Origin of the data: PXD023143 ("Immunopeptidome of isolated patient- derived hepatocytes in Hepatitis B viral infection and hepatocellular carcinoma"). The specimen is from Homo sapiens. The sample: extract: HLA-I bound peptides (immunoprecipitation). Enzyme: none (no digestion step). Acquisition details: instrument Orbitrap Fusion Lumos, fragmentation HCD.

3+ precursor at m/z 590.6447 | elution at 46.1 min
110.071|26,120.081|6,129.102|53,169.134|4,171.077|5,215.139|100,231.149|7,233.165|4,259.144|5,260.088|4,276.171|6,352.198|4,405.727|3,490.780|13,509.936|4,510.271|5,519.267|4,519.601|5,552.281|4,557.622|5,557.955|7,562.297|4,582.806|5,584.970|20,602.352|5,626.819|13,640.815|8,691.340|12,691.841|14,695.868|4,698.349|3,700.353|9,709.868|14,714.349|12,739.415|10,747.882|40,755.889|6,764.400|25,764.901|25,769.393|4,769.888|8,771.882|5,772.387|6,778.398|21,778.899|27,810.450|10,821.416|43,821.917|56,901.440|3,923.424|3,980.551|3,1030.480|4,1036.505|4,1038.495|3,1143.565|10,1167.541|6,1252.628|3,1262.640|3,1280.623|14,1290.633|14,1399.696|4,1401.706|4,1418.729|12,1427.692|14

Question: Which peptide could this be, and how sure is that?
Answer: KFLEEATRVSQEHPV (0.99)

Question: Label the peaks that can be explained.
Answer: 215.14 = y2, 821.92 = y14²⁺ isotope, 821.42 = y14²⁺, 747.88 = y13²⁺, 778.90 = b13²⁺ isotope, 110.07 = immonium H, 778.40 = b13²⁺, 584.97 = precursor-NH3³⁺, 691.84 = y12²⁺ isotope, 709.87 = b12²⁺, 626.82 = y11²⁺, 691.34 = y12²⁺, 1418.73 = b12, 769.89 = b13-NH3²⁺, 120.08 = immonium F, 276.17 = b2, 259.14 = b2-NH3, 1401.71 = b12-NH3, 352.20 = y3, 562.30 = y10²⁺, 769.39 = b13-H2O²⁺, 1252.63 = y11

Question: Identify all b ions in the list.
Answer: b2, b12 and b13.